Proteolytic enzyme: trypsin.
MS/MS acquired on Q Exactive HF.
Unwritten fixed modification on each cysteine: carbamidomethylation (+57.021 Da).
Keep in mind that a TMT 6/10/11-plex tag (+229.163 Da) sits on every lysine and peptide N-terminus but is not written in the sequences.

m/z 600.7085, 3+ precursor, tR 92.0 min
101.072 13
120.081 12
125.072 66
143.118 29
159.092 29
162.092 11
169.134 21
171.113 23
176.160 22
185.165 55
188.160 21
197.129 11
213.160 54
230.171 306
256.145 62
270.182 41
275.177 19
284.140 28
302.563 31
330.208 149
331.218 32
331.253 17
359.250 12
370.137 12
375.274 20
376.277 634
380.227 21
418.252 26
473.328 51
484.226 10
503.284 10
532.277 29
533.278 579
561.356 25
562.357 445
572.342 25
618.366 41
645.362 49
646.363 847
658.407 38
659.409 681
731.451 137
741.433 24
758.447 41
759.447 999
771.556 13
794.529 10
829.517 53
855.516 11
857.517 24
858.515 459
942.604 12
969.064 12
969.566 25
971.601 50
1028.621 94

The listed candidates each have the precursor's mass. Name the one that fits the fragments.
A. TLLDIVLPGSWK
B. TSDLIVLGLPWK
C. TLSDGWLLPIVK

Answer: B (TSDLIVLGLPWK). Matched b and y fragment ions: 3 for A, 14 for B and 3 for C.

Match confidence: almost certain, 99%
Fragment assignments: 143.118 is internal LG-28; 159.092 is W immonium; 171.113 is internal LG; 185.165 is internal IV-28; 213.160 is internal IV; 230.171 is tag ion; 256.145 is internal PW-28; 270.182 is internal VLG; 284.140 is internal PW; 330.208 is y3^2; 331.218 is b1; 359.250 is y1-17; 376.277 is y1; 418.252 is b2; 533.278 is b3; 562.357 is y2; 618.366 is a4; 646.363 is b4; 659.409 is y3; 731.451 is a5; 741.433 is b5-18; 759.447 is b5; 829.517 is y5; 858.515 is b6; 942.604 is y6; 971.601 is b7; 1028.621 is b8